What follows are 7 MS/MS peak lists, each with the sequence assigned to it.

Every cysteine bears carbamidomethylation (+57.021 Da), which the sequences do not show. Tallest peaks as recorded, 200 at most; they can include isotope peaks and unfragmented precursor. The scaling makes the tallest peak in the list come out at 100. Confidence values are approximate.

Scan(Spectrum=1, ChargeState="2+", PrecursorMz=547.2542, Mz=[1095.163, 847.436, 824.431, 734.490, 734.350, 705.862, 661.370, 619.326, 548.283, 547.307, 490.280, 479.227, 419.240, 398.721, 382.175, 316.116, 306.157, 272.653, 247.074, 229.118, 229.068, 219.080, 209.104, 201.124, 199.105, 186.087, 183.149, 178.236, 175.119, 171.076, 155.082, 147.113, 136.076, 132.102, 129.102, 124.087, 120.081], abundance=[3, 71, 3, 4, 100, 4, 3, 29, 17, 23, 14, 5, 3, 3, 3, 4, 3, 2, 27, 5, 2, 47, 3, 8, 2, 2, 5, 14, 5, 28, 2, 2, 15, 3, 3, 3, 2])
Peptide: DMIDEALMR (99%)
Matched peaks: y6 at 734.350; y7 at 847.436; a2 at 219.080; y5 at 619.326; b2 at 247.074; y4 at 490.280; internal ID-CO at 201.124; y1 at 175.119; internal ID at 229.118; internal DEA at 316.116; y3 at 419.240; y2 at 306.157; b2-H2O at 229.068

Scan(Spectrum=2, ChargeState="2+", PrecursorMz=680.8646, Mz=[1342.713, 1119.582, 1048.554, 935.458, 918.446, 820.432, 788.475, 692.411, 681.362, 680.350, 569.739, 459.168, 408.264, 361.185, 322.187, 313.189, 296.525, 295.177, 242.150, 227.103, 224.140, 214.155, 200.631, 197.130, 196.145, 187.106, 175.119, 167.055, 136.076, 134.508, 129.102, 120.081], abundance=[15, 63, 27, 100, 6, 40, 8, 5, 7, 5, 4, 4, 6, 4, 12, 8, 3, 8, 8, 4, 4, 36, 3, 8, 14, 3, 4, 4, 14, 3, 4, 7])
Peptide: QIALN(+0.98)GVNVEFR (99%)
Matched peaks: y8 at 935.458; y10 at 1119.582; y7 at 820.432; a2 at 214.155; y9 at 1048.554; y2 at 322.187; b2 at 242.150; b3 at 313.189; b3-H2O at 295.177; immonium F at 120.081; b4-H2O at 408.264; b2-H2O at 224.140; y1 at 175.119

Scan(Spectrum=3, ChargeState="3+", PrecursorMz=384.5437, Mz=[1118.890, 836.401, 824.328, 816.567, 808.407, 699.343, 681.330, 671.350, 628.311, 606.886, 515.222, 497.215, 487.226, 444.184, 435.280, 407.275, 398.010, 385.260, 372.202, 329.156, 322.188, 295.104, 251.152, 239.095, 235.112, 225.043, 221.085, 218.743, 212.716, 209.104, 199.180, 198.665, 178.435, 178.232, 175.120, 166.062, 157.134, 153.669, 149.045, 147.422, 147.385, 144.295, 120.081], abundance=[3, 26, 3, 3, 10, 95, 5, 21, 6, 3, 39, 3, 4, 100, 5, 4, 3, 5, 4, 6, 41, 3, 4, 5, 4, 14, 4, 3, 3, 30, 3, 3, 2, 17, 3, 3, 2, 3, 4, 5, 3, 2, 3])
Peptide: RDGDALAHLLA (99%)
Matched peaks: b4 at 444.184; b7 at 699.343; internal LAH at 322.188; b5 at 515.222; internal AH at 209.104; b8 at 836.401; a7 at 671.350; a8 at 808.407; b6 at 628.311; b3 at 329.156; b7-H2O at 681.330; a5 at 487.226; internal HL at 251.152; b5-H2O at 497.215

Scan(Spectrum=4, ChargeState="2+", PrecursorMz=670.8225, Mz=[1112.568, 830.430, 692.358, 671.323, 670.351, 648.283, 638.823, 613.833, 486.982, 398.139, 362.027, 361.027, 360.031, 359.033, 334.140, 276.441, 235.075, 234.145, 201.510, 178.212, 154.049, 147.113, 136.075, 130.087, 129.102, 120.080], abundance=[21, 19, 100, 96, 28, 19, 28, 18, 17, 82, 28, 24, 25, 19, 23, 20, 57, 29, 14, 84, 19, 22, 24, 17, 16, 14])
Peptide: SM(+15.99)YLHPDFVSK via the M+1 peak (99%)
Matched peaks: y6 at 692.358; b3 at 398.139; b2 at 235.075; y2 at 234.145; immonium Y at 136.075; b3-CH4SO at 334.140; y1 at 147.113; b5 at 648.283; y1-NH3 at 130.087; y1-H2O at 129.102; immonium F at 120.080

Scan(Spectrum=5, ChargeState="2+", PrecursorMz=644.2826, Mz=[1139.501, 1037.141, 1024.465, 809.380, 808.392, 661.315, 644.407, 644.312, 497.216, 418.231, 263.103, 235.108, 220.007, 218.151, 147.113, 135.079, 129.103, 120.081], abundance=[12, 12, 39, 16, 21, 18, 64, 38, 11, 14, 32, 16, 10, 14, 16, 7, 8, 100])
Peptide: FDDTFNEAEAK via the M+1 peak (99%)
Matched peaks: immonium F at 120.081; y9 at 1024.465; b2 at 263.103; y7 at 808.392; y6 at 661.315; a2 at 235.108; y1 at 147.113; y4 at 418.231; y2 at 218.151; y10 at 1139.501; y1-H2O at 129.103

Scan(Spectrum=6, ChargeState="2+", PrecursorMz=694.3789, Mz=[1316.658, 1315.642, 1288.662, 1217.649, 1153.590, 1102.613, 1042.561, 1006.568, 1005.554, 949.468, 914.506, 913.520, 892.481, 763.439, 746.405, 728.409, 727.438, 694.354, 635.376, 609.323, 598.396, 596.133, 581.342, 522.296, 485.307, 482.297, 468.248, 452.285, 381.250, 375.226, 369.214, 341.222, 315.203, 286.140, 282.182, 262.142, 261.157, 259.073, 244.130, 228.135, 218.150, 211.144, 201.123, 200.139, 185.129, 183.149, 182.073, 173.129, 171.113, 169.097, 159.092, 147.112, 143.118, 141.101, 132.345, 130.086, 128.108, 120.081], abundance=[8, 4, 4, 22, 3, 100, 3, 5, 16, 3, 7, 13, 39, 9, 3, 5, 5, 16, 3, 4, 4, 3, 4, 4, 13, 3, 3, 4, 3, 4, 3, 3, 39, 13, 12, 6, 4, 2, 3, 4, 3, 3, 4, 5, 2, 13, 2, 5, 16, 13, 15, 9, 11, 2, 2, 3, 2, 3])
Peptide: VADPIQ(+0.98)QLFLDK (98%)
Matched peaks: y9 at 1102.613; y7 at 892.481; y10 at 1217.649; b2 at 171.113; y8 at 1005.554; b3 at 286.140; internal PI-CO at 183.149; a2 at 143.118; y6 at 763.439; y1 at 147.112; y2 at 262.142; y4 at 522.296; y11 at 1288.662; y3 at 375.226; y10 2+ at 609.323; internal PIQ(+0.98)Q at 468.248; y1-NH3 at 130.086; y6-NH3 at 746.405; y5 at 635.376; immonium F at 120.081; y2-H2O at 244.130; internal PI at 211.144

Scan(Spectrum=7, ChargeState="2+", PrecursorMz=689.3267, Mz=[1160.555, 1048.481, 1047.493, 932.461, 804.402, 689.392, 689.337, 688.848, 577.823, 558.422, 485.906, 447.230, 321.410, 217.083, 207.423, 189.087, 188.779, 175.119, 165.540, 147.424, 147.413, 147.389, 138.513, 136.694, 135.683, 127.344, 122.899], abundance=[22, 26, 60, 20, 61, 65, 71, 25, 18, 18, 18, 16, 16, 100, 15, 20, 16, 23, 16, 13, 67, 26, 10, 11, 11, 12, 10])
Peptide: SEIDQTDYIHR via the M+1 peak (99%)
Matched peaks: b2 at 217.083; y6 at 804.402; y8 at 1047.493; y1 at 175.119; a2 at 189.087; y7 at 932.461

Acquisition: Species listed for the study: Spodoptera frugiperda and Trichoplusia ni. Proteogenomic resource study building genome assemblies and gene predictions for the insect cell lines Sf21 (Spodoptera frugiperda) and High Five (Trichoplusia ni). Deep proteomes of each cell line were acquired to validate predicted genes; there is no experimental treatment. Proteolysis: trypsin. Fragments with a clear isotope pattern were recalculated as singly charged ions.